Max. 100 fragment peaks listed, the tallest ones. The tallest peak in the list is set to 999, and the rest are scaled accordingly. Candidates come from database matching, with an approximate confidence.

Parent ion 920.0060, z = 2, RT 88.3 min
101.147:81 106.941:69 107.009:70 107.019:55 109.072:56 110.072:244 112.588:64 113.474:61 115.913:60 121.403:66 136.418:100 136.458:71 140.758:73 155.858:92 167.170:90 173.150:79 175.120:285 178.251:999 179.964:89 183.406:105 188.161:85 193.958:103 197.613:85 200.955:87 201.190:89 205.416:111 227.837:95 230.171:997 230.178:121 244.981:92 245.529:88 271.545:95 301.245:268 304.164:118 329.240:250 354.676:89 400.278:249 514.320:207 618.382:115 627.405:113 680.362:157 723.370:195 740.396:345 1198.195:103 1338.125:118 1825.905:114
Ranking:
1. (+229.16)-VANLFSTHPPIEER: 99%
PTMs: a TMT 6/10/11-plex tag on the N-terminus
Chemical formula: C80[13C]4H132N21[15N]O24
Theoretical neutral mass: 1837.9889 Da
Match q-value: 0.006
Protein match: Protease HtpX homolog (htpX, B8G2E4)
Species: Desulfitobacterium hafniense
Measured neutral mass: 1837.997 Da
Order taken from the database: F5-H8, P9-E12
What each peak is:
| m/z | ion |
|---|---|
| 175.120 | y_1 |
| 304.164 | y_2 |
| 740.396 | y_6 |
| 329.240 | b_1 |
| 400.278 | b_2 |
| 514.320 | b_3 |
| 627.405 | b_4 |
| 723.370 | y_6-NH3 |
| 301.245 | a_1 |
| 110.072 | immonium H |
| 230.171 | intact tag |

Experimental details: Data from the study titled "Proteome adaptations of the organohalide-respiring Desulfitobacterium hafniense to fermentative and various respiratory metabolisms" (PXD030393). Sample source (organism): Desulfitobacterium hafniense DCB-2. Digestion was done with trypsin. Fragmentation by HCD; spectra measured on Orbitrap Fusion Lumos.